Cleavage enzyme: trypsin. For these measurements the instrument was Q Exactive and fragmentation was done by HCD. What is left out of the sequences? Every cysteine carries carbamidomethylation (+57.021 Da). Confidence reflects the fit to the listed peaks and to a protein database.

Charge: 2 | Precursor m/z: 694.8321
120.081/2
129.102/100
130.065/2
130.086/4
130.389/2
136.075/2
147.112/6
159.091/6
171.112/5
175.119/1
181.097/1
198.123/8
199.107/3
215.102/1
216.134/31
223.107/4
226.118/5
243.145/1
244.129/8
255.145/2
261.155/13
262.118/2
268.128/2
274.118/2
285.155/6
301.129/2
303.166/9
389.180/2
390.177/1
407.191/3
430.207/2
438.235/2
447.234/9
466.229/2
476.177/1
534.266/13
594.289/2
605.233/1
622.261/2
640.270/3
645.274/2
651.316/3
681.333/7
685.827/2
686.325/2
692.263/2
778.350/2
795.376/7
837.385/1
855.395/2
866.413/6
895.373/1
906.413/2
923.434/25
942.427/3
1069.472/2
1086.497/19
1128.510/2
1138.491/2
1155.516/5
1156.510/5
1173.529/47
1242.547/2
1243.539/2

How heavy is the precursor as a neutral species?
1387.650 Da, calculated as (m/z − 1.00728) × 2.

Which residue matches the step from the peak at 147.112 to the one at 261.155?
The gap is 114.043, which matches asparagine (N), residue mass 114.043.

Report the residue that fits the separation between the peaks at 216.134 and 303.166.
The peaks are 87.032 apart, matching serine (S) with residue mass 87.032.

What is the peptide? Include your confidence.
{"SKSYGANFSWNK": "99%"}

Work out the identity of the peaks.
* 120.08 = F immonium
* 129.10 = y1-H2O
* 130.09 = y1-NH3
* 136.08 = Y immonium
* 147.11 = y1
* 159.09 = W immonium
* 198.12 = b2-H2O
* 199.11 = b2-NH3
* 216.13 = b2
* 243.15 = y2-H2O
* 244.13 = y2-NH3
* 261.16 = y2
* 262.12 = int. NF
* 274.12 = int. SW
* 285.16 = b3-H2O
* 301.13 = int. WN
* 303.17 = b3
* 390.18 = int. GANF
* 430.21 = y3-NH3
* 438.24 = a4
* 447.23 = y3
* 466.23 = b4
* 534.27 = y4
* 594.29 = b6
* 651.32 = y11^2
* 681.33 = y5
* 685.83 = precursor-H2O^2
* 686.33 = precursor-NH3^2
* 778.35 = y6-NH3
* 795.38 = y6
* 837.39 = b8-H2O
* 855.40 = b8
* 866.41 = y7
* 906.41 = y8-NH3
* 923.43 = y8
* 942.43 = b9
* 1069.47 = y9-NH3
* 1086.50 = y9
* 1128.51 = b10
* 1155.52 = y10-H2O
* 1156.51 = y10-NH3
* 1173.53 = y10
* 1242.55 = b11

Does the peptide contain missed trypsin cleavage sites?
1 left uncut: after K2.

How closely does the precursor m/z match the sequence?
From the calculated m/z, 694.8333, an error of -1.7 ppm follows.

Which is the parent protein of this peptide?
NADH dehydrogenase [ubiquinone] iron-sulfur protein 4, mitochondrial (NDUFS4, O43181), residues 157 to 168.

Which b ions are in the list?
b2, b3, b4, b6, b8, b9, b10 and b11.